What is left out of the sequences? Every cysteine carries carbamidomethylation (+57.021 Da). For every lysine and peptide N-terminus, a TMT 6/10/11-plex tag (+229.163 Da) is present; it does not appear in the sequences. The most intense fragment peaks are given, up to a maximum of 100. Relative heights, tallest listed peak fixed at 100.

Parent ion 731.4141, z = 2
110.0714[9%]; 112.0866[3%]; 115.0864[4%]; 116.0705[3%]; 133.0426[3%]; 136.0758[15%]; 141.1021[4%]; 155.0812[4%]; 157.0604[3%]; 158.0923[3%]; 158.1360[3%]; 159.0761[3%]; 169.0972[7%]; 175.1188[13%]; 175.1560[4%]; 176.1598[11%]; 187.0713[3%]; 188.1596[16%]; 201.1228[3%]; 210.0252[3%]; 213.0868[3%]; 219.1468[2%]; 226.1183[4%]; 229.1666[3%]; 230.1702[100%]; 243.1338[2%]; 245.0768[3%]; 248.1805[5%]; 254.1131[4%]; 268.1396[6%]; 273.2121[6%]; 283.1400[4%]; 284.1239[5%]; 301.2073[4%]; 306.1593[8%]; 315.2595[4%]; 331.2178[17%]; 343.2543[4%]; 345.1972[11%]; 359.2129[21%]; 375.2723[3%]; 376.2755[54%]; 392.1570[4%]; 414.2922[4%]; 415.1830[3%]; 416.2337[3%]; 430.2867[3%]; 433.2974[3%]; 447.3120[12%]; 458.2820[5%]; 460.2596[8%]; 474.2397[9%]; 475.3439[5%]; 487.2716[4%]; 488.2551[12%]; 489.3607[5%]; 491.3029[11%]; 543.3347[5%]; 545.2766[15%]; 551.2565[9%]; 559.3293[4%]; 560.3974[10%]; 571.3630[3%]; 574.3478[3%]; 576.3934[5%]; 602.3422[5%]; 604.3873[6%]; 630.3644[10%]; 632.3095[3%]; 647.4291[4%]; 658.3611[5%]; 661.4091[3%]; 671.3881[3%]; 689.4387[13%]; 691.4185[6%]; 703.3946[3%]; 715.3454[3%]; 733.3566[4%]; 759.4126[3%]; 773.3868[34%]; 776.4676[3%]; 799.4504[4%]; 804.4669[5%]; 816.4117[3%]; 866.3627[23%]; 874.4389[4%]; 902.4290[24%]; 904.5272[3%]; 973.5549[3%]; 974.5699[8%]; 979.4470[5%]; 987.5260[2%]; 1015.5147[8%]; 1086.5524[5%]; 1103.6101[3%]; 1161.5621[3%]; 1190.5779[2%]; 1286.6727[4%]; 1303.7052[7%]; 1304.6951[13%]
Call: EEGIDELAK
Estimated probability: 99%
Not ruled out: none in contention
Theoretical neutral mass: 1460.8128 Da | Measured neutral mass: 1460.814 Da
Peak assignments:
whole tag	230.1702
y1	376.2755
b5	773.3868
b6	902.4290
b1	359.2129
a1	331.2178
b3	545.2766
y4	689.4387
b2	488.2551
y2	447.3120
y3	560.3974
a4	630.3644
b7	1015.5147
a2	460.2596
y7	974.5699
y5	804.4669
b8	1086.5524
b4	658.3611
a6	874.4389
y2-NH3	430.2867
y8	1103.6101
internal-EGID	415.1830

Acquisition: The sample is from Homo sapiens. Conditions of this sample: strain: KKU-213; material: biliary tract cancer cells; extract: whole proteome. Proteolytic enzyme: trypsin. Source instrument: Q Exactive.